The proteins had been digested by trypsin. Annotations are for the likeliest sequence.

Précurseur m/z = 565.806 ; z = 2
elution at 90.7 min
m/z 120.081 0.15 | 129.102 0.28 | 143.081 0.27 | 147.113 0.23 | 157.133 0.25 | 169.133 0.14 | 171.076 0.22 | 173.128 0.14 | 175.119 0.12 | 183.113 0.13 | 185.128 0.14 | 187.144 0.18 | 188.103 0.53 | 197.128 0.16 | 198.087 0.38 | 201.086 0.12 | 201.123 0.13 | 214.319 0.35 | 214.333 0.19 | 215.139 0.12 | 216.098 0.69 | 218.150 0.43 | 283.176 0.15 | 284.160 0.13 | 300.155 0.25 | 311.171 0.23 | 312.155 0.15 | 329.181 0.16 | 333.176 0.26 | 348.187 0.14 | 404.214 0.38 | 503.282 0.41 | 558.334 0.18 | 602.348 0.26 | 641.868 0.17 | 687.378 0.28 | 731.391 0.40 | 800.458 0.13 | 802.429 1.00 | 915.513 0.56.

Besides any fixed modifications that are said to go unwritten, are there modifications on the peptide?
The answer is no.

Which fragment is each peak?
y1 (147.113); y2 (218.150); y3 (333.176); y4 (404.214); y5 (503.282); y6 (602.348); y7 (731.391); y8 (802.429); y9 (915.513); b2 (216.098); b3 (329.181); y1-H2O (129.102); y2-NH3 (201.123); b2-H2O (198.087); b3-H2O (311.171); b3-NH3 (312.155); a2 (188.103); int LA-CO (157.133); int LA (185.128); int TL-CO (187.144); int TL-H2O (197.128); int AE (201.086); int TL (215.139); int AEV (300.155)

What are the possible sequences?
{"NTLAEVVADAK": "99%"}

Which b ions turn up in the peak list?
b2 and b3.

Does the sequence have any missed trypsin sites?
It has none.

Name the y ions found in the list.
y1, y2, y3, y4, y5, y6, y7, y8 and y9.